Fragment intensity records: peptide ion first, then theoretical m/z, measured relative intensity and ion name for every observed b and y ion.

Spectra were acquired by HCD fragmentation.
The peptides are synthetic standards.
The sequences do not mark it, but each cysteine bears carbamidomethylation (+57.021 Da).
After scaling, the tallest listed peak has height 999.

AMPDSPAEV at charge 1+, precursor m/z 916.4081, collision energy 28
203.085	20 [b2]
247.129	50 [y2]
318.166	30 [y3]
415.219	729 [y4]
502.251	150 [y5]
599.249	30 [b6]
670.286	40 [b7]
714.330	999 [y7]
799.329	90 [b8]
845.371	30 [y8]

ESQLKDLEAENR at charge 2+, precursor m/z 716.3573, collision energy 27
175.119	80 [y1]
217.082	20 [b2]
289.162	320 [y2]
345.140	450 [b3]
418.204	80 [y3]
458.225	220 [b4]
487.749	120 [y8^2]
489.242	300 [y4]
544.291	120 [y9^2]
586.320	40 [b5]
608.320	200 [y10^2]
618.284	260 [y5]
651.836	480 [y11^2]
701.346	180 [b6]
731.368	380 [y6]
814.430	80 [b7]
846.395	999 [y7]
943.473	90 [b8]
974.490	689 [y8]
1014.510	20 [b9]
1087.574	270 [y9]
1143.553	80 [b10]
1215.633	20 [y10]
1257.596	20 [b11]

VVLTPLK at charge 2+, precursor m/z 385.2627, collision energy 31
147.113	240 [y1]
199.144	310 [b2]
260.197	120 [y2]
357.250	999 [y3]
458.297	200 [y4]
571.381	390 [y5]
670.450	180 [y6]

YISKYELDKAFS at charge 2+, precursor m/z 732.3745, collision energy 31
253.118	783 [y2]
277.155	999 [b2]
364.187	189 [b3]
452.250	297 [y4]
550.785	108 [y9^2]
567.277	162 [y5]
594.301	513 [y10^2]
606.319	729 [b10^2]
650.843	216 [y11^2]
655.345	243 [b5]
679.853	486 [b11^2]
680.361	756 [y6]
784.388	243 [b6]
809.404	216 [y7]
897.472	270 [b7]
972.467	621 [y8]
1012.499	378 [b8]
1100.562	216 [y9]
1140.594	162 [b9]
1187.594	567 [y10]
1211.631	270 [b10]

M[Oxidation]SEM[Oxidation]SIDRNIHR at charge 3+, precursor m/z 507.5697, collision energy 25
175.119	150 [y1]
235.075	250 [b2]
312.178	90 [y2]
348.207	170 [y5^2]
364.117	80 [b3]
405.720	120 [y6^2]
462.262	100 [y7^2]
505.778	669 [y8^2]
579.296	629 [y9^2]
643.817	999 [y10^2]
673.795	50 [b11^2]
687.333	919 [y11^2]

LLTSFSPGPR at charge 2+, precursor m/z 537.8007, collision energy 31
175.119	60 [y1]
227.175	340 [b2]
328.223	40 [b3]
424.717	20 [y8^2]
426.246	190 [y4]
481.259	10 [y9^2]
513.278	220 [y5]
660.346	230 [y6]
747.378	320 [y7]
848.426	999 [y8]
961.510	70 [y9]

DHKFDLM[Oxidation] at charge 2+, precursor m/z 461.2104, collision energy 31
166.053	999 [y1]
253.093	849 [b2]
279.137	180 [y2]
322.145	150 [b5^2]
378.687	110 [b6^2]
381.188	130 [b3]
394.164	30 [y3]
403.697	130 [y6^2]
528.257	260 [b4]
541.233	40 [y4]
643.283	350 [b5]
669.328	270 [y5]
756.367	200 [b6]

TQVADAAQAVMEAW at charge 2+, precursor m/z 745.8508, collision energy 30
205.097	999 [y1]
230.114	380 [b2]
276.134	669 [y2]
329.182	170 [b3]
400.219	90 [b4]
405.177	60 [y3]
515.246	80 [b5]
536.217	100 [y4]
586.283	110 [b6]
635.286	20 [y5]
657.320	140 [b7]
706.323	20 [y6]
785.379	150 [b8]
834.381	10 [y7]
856.416	490 [b9]
955.484	240 [b10]
1086.525	40 [b11]
1215.567	30 [b12]

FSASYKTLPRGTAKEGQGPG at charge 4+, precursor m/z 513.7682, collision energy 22
173.092	97 [y2]
230.114	64 [y3]
235.108	129 [b2]
577.799	129 [y12^2]
582.976	64 [y17^3]
606.655	612 [y18^3]
608.320	32 [b17^3]
627.327	161 [b18^3]
635.666	999 [y19^3]
684.865	97 [y14^2]

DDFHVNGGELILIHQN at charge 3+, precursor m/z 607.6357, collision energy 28
133.061	154 [y1]
231.061	38 [b2]
261.119	128 [y2]
312.677	102 [y5^2]
369.219	90 [y6^2]
398.178	448 [y3]
425.761	38 [y7^2]
486.196	64 [b9^2]
511.262	563 [y4]
515.188	90 [b4]
542.738	64 [b10^2]
599.280	51 [b11^2]
614.257	154 [b5]
624.346	999 [y5]
728.300	51 [b6]
737.430	461 [y6]
842.343	77 [b8]
850.515	102 [y7]
971.385	435 [b9]
1084.469	346 [b10]
1197.553	51 [b11]

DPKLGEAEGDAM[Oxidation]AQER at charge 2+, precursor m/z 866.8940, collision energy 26
341.182	20 [b3]
454.266	30 [b4]
721.330	20 [y6]
760.854	70 [y14^2]
809.380	999 [y15^2]
893.378	20 [y8]
1022.421	20 [y9]
1093.458	30 [y10]
1222.500	20 [y11]
1279.522	50 [y12]

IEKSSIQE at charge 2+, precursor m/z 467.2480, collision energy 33
148.060	999 [y1]
243.134	400 [b2]
273.150	80 [b5^2]
276.119	270 [y2]
371.229	190 [b3]
389.203	80 [y3]
458.261	110 [b4]
545.293	430 [b5]
658.377	370 [b6]
691.362	819 [y6]
786.436	70 [b7]
820.405	619 [y7]